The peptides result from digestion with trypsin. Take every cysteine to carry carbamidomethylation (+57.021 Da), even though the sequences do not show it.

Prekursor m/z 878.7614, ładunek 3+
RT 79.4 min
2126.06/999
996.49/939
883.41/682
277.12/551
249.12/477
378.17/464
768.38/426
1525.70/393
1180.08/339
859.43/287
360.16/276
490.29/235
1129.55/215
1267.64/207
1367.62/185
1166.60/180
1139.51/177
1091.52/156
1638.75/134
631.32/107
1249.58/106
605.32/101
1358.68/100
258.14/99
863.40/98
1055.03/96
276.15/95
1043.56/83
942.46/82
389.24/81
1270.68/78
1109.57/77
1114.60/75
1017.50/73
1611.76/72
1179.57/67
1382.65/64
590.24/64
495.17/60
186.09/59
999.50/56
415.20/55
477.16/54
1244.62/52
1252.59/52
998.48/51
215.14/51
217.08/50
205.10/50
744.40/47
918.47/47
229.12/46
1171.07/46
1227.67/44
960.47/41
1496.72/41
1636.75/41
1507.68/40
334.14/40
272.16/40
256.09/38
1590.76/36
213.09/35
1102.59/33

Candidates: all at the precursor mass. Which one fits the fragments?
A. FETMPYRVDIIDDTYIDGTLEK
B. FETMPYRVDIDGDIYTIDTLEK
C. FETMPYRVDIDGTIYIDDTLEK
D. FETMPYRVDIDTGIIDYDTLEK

Final answer: D, FETMPYRVDIDTGIIDYDTLEK.

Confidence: very strong
Identified fragments: 276.15 y2, 389.24 y3, 490.29 y4, 605.32 y5, 768.38 y6, 883.41 y7, 996.49 y8, 1109.57 y9, 1166.60 y10, 1267.64 y11, 1382.65 y12, 2126.06 y18, 1179.57 y20²⁺, 277.12 b2, 378.17 b3, 1139.51 b9, 1252.59 b10, 1367.62 b11, 1525.70 b13, 1180.08 b20²⁺, 258.14 y2-H2O, 1055.03 y18-NH3²⁺, 360.16 b3-H2O, 1507.68 b13-H2O, 1171.07 b20-H2O²⁺, 249.12 a2, 215.14 int. TL, 217.08 int. DT, 229.12 int. DI, 272.16 int. TGI, 495.17 int. DYDT, 631.32 int. PYRVD, 744.40 int. PYRVDI